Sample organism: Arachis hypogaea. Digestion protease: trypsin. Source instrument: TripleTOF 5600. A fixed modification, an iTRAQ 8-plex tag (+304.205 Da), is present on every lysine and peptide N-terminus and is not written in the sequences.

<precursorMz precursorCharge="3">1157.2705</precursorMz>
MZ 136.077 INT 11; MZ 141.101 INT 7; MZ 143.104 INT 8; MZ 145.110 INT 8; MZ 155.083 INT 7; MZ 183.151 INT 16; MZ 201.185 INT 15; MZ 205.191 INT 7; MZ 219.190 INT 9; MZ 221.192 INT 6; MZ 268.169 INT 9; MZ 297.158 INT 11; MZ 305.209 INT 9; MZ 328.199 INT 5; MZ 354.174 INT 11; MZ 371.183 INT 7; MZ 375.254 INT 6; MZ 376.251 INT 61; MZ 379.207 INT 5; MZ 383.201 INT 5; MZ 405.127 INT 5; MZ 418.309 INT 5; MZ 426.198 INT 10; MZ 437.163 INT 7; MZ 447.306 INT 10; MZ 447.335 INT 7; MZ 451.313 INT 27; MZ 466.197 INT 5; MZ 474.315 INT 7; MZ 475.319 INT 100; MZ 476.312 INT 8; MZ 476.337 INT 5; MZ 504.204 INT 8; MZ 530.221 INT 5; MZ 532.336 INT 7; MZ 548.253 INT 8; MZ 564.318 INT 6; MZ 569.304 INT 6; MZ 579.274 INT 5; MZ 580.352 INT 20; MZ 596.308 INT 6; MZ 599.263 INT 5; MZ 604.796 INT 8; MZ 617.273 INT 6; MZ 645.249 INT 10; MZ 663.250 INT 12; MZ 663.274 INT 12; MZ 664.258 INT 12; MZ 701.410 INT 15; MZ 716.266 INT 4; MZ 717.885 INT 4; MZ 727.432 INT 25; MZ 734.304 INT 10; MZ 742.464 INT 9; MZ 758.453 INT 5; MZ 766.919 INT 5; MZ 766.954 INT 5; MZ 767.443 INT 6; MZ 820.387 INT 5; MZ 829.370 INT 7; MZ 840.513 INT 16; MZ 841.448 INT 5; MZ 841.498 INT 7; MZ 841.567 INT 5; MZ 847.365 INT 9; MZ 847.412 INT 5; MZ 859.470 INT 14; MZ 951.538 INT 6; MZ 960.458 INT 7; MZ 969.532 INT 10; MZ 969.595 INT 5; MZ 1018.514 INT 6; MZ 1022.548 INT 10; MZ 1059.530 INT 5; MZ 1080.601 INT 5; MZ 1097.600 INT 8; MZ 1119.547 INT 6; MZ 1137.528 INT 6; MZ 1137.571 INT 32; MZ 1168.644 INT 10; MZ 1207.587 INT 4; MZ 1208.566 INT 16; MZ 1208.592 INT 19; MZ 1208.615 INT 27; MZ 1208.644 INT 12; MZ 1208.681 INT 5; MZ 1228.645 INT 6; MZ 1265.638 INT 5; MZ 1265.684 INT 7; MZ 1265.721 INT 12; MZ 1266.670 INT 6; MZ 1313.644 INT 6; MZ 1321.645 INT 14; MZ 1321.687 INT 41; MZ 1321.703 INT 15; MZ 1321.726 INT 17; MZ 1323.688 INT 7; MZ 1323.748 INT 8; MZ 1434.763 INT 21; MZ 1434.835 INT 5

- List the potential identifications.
  1. AVPEGTYDAIIVDSSDPIGPAQELFEK (99%)

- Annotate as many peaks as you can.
  136.077	imm(Y)
155.083	internal GP
305.209	intact tag
354.174	internal GPAQ
376.251	b_1
426.198	internal PAQE
437.163	internal GTYD
451.313	y_1
475.319	b_2
580.352	y_2
701.410	b_4
727.432	y_3
766.919	y_11++
840.513	y_4
859.470	b_6
951.538	y_5-H2O
960.458	y_15-NH3++
969.532	y_5
1018.514	y_16++
1022.548	b_7
1080.601	y_6-NH3
1097.600	y_6
1119.547	b_8-H2O
1137.571	b_8
1168.644	y_7
1208.615	b_9
1265.721	y_8
1321.687	b_10
1434.763	b_11

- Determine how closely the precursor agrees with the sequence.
  Referenced to the computed m/z of 1157.2781, the error is -6.6 ppm.

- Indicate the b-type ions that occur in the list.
  b1, b2, b4, b6, b7, b8, b9, b10 and b11.

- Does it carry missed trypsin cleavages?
  Missed sites: 0.